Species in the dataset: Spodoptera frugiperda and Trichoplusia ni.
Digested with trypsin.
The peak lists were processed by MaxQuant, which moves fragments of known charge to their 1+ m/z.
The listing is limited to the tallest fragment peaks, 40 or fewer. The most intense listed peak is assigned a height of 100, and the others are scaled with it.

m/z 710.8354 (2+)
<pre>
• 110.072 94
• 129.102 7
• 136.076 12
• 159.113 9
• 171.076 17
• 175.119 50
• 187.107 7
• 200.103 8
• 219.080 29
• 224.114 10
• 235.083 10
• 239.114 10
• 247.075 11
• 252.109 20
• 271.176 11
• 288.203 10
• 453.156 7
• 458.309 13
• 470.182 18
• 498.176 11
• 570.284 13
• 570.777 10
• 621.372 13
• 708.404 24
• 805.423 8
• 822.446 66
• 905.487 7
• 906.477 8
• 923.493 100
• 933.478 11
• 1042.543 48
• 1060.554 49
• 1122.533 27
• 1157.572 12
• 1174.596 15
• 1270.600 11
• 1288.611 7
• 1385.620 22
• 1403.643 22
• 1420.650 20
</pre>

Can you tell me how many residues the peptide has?
12 residues in total.

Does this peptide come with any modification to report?
No modifications to list.

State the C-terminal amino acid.
Residue: arginine (R).

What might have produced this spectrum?
DMNHTNSYGIIR [near certain]

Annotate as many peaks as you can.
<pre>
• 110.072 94 imm(H)
• 129.102 7 none
• 136.076 12 imm(Y)
• 159.113 9 none
• 171.076 17 none
• 175.119 50 y1
• 187.107 7 none
• 200.103 8 none
• 219.080 29 a2
• 224.114 10 internal-NH-CO
• 235.083 10 none
• 239.114 10 internal-HT
• 247.075 11 b2
• 252.109 20 internal-NH
• 271.176 11 y2-NH3
• 288.203 10 y2
• 453.156 7 none
• 458.309 13 y4
• 470.182 18 a4
• 498.176 11 b4
• 570.284 13 none
• 570.777 10 none
• 621.372 13 y5
• 708.404 24 y6
• 805.423 8 y7-NH3
• 822.446 66 y7
• 905.487 7 y8-H2O
• 906.477 8 none
• 923.493 100 y8
• 933.478 11 none
• 1042.543 48 y9-H2O
• 1060.554 49 y9
• 1122.533 27 none
• 1157.572 12 y10-NH3
• 1174.596 15 y10
• 1270.600 11 none
• 1288.611 7 y11-NH3
• 1385.620 22 none
• 1403.643 22 none
• 1420.650 20 none
</pre>

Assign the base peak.
Peak m/z 923.493 -> y8: the last 8 residues (TNSYGIIR), charge 1+.

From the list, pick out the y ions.
y1, y2, y4, y5, y6, y7, y8, y9 and y10.